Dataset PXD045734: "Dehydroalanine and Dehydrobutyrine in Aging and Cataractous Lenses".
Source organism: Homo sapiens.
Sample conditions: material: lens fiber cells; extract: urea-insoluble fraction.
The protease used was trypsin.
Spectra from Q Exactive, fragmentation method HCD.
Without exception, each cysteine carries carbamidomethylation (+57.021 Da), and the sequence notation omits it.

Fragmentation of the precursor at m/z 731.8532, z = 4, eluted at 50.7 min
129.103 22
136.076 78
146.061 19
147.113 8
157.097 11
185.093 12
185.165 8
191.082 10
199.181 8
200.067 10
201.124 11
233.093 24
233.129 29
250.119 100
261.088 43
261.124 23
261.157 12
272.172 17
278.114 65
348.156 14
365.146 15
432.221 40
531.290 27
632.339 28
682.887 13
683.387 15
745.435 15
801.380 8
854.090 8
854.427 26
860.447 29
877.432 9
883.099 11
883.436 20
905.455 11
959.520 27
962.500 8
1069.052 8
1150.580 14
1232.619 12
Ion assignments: no ion series assigned
Interpretation: unknown
Observed mass: 2923.384 Da